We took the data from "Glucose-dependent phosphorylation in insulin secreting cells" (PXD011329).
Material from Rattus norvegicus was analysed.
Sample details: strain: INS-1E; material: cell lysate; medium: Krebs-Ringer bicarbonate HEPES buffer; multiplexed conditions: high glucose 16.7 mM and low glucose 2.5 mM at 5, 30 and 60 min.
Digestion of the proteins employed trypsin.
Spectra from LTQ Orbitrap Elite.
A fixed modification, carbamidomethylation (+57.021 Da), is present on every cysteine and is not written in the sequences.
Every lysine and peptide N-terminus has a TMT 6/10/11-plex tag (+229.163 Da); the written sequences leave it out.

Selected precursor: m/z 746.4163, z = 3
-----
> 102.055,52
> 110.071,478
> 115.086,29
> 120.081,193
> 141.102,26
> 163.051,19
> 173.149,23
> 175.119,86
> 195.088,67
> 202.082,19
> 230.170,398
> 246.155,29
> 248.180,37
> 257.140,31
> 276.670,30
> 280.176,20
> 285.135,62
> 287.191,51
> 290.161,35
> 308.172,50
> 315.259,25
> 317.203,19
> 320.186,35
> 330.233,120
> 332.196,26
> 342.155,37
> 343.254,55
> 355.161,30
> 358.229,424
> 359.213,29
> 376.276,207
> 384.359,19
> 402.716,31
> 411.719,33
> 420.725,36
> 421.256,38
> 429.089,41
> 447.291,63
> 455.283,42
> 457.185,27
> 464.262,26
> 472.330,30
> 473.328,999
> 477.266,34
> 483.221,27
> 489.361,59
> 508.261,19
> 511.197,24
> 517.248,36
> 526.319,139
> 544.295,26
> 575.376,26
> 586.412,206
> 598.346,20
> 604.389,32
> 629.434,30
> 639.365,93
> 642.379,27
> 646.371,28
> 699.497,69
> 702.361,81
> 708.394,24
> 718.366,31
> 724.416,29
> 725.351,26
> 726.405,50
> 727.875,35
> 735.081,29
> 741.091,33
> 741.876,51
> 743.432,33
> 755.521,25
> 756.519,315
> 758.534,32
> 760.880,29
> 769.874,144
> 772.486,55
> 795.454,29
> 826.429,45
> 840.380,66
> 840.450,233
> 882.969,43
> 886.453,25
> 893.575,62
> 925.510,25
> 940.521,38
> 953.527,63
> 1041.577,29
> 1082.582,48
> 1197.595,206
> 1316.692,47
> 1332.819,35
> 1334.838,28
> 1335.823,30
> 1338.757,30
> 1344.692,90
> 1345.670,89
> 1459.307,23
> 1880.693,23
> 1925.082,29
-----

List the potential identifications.
GAPPSSNIEDFHGLLPK
Estimated confidence: very strong, 99%
Runners-up: none

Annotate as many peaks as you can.
- 473.328: y2
- 110.071: imm(H)
- 358.229: b2
- 230.170: tag ion
- 756.519: y5
- 840.450: b7
- 376.276: y1
- 586.412: y3
- 1197.595: b10
- 120.081: imm(F)
- 769.874: b13++
- 330.233: a2
- 639.365: b5
- 699.497: y4
- 195.088: internal-HG
- 447.291: y6++
- 953.527: b8
- 893.575: y6
- 285.135: internal-FH
- 102.055: imm(E)
- 287.191: b1
- 726.405: b6
- 308.172: internal-HGL
- 1082.582: b9
- 826.429: b14++
- 882.969: b15++
- 455.283: b3
- 421.256: internal-HGLL
- 940.521: y15++
- 342.155: internal-FHG
- 257.140: internal-FH-CO
- 760.880: b13-H2O++
- 457.185: internal-DFHG
- 483.221: internal-PPSSN
- 708.394: b6-H2O
- 202.082: internal-SN

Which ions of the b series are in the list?
b1, b2, b3, b5, b6, b7, b8, b9, b10, b13, b14 and b15.